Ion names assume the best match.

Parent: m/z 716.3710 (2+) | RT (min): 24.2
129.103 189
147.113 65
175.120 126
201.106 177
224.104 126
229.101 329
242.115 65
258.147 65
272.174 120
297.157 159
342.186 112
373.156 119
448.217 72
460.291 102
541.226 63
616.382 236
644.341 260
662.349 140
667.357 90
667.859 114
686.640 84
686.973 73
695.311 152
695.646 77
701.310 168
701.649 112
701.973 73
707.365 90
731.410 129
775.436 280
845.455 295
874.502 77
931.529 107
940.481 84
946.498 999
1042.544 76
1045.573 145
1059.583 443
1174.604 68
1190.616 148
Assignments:
| m/z | ion |
|---|---|
| 175.120 | y1 |
| 201.106 | int. PM-CO |
| 224.104 | b3-H2O |
| 229.101 | int. PM |
| 242.115 | b3 |
| 258.147 | int. GVT |
| 342.186 | int. PMI |
| 373.156 | b4 |
| 460.291 | y4 |
| 616.382 | y6 |
| 644.341 | y12++ |
| 707.365 | precursor-H2O++ |
| 731.410 | y7 |
| 845.455 | y8 |
| 946.498 | y9 |
| 1042.544 | y10-NH3 |
| 1059.583 | y10 |
| 1190.616 | y11 |
First choice: GSPMITNDGVTIAR
Assignment confidence: 99%
Lower-ranked matches: n/a
Formula: C59H102N18O21S
Share of listed intensity explained: 61%
Backbone bonds with an ion: 9 of 13
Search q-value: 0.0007
Observed mass: 1430.727 Da
Peptide ends: one end was not made by the enzyme
Order not shown by the fragments: G1-S2, G9-V10, T11-A13

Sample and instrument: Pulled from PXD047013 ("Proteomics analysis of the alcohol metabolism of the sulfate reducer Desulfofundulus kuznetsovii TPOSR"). Taxon: Desulfofundulus sp. TPOSR. Sample details: strain: TPOSR (DSM 110707); genome: GCF_011393055.1; material: cells; treatment: lactate (20 mM) as electron donor; time: mid-exponential phase. Digestion of the proteins employed trypsin. Acquisition details: instrument Orbitrap Exploris 480, fragmentation HCD.